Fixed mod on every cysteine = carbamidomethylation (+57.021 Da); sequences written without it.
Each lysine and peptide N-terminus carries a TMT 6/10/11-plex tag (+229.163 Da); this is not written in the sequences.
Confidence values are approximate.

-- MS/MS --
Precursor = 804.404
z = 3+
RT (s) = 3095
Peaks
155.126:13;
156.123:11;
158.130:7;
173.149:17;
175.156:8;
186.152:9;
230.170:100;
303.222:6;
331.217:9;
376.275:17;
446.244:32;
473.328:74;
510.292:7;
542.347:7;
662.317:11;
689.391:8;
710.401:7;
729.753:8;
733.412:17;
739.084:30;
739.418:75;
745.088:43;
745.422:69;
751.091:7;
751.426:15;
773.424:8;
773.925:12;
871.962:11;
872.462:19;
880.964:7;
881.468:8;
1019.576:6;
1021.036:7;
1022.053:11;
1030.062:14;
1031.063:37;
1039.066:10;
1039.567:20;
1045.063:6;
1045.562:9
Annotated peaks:
m/z 376.275: y1
m/z 473.328: y2
m/z 331.217: b1
m/z 446.244: b2
m/z 662.317: b4
m/z 1019.576: b5
m/z 510.292: b5^2+
m/z 710.401: b8^2+
m/z 542.347: y3-H3PO4
m/z 773.424: b10-H3PO4^2+
m/z 303.222: a1
m/z 230.170: intact tag
m/z 773.925: b10-H3PO4^2+ M+1
Hits:
* TDSEKPFRGS(ph)QS(ph)PK (0.99)
Monoisotopic mass: 2410.1903 Da; Bond coverage: 7 of 13; Protein: Thyroid hormone receptor-associated protein 3 (THRAP3, Q9Y2W1); Protein positions: 397-410; Order not shown by the fragments: S3-E4, P6-R8, G9-S12

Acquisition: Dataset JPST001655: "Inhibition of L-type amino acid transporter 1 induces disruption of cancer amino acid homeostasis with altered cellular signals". This sample is of Homo sapiens origin. Conditions of this sample: material: biliary tract cancer cells; strain: KKU-100; time: 15 min; extract: Fe(III)-IMAC phosphopeptide enrichment. Digested with trypsin. Instrument for these spectra: Q Exactive.